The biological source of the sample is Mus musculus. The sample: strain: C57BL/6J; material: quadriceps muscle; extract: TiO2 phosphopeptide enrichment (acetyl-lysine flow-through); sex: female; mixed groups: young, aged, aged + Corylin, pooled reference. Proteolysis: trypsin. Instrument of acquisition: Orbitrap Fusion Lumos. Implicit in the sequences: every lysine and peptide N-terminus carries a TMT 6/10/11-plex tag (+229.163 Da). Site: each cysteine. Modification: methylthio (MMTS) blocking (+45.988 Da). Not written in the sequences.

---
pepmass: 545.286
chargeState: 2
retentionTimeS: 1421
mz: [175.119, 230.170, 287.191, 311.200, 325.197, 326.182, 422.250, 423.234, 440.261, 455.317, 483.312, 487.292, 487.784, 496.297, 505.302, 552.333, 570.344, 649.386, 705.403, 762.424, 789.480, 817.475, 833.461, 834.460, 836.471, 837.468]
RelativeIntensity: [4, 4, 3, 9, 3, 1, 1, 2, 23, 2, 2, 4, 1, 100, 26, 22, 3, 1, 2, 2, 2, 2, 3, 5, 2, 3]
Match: GPVS(ph)PPAR [99%]
Modifications: phosphorylation on S4
Chemical formula: C42[13C]4H78N12[15N]O15P
Theoretical neutral mass: 1088.5583 Da
Share of listed intensity explained: 74%
Backbone bonds with an ion: 4 of 7
Protein match: Nascent polypeptide-associated complex subunit alpha, muscle-specific form (Naca, P70670)
Position in protein: 254-261
Taxon: Mus musculus
Neutral mass: 1088.557 Da
Residues whose order the peaks leave open: P2-V3, P5-A7
What each peak is: p-H3PO4^2 (496.297), y4 (440.261), b4-H3PO4 (552.333), y1 (175.119), cleaved tag (230.170), b1 (287.191), y3-H2O (325.197), b7-H3PO4 (817.475), y7-H3PO4 (705.403), b3 (483.312), a3 (455.317), y4-NH3 (423.234), b5-H3PO4 (649.386), y3-NH3 (326.182), y4-H2O (422.250)